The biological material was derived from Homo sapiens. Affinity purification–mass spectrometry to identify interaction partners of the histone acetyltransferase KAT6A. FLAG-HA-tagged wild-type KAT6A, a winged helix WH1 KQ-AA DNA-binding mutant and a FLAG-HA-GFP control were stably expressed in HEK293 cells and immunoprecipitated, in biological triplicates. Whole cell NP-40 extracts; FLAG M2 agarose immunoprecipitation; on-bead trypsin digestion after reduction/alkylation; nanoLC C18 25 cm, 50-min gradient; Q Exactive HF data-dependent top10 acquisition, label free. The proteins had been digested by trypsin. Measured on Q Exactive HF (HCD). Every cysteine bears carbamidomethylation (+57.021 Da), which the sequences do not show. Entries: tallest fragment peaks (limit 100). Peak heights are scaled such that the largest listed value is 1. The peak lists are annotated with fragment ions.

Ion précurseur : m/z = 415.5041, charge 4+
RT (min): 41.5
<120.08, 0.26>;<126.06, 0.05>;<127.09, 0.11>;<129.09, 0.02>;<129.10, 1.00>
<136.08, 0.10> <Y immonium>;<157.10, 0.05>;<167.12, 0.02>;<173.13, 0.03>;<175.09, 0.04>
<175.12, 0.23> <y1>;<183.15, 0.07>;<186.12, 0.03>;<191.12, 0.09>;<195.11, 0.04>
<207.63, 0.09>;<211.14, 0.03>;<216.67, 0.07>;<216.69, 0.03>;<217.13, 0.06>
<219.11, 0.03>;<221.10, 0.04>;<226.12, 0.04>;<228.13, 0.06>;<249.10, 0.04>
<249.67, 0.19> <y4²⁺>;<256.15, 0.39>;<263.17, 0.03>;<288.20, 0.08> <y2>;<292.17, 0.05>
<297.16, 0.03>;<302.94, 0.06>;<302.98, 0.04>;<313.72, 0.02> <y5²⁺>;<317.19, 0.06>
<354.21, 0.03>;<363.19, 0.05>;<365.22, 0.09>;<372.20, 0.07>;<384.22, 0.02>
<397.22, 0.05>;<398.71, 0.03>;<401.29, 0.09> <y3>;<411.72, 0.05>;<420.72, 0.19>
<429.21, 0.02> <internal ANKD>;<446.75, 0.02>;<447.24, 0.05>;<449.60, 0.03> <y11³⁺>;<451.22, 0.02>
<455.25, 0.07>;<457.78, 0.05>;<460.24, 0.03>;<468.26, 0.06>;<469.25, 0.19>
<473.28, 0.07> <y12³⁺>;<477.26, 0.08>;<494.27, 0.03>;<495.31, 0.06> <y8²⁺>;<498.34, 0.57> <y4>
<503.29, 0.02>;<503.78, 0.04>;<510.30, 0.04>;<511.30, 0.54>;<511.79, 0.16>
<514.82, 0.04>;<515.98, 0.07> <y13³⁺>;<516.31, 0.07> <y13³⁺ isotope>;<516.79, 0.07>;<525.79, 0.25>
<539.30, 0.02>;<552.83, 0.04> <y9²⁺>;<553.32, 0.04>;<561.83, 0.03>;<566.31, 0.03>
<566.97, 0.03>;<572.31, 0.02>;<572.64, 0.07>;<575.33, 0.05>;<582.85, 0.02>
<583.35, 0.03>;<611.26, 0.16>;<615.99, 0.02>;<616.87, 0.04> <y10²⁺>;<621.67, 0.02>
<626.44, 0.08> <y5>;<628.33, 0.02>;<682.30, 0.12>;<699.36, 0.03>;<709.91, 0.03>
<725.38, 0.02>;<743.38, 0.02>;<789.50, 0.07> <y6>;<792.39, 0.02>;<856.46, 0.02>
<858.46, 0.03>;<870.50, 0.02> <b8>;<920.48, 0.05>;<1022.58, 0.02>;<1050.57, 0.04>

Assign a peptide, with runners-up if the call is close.
LKANKDSLYKPILR
Certainty: 99%
Other contenders: none

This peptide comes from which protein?
Ribosome biogenesis protein BMS1 homolog (BMS1, Q14692), residues 1143 to 1156.

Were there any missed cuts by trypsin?
No cut occurred after K2 and K5, so the count is 2.

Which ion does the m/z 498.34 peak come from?
The peak at m/z 498.34 belongs to y4, i.e. the last 4 residues (PILR), charge 1+.

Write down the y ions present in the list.
y1, y2, y3, y4, y5, y6, y8, y9, y10, y11, y12 and y13.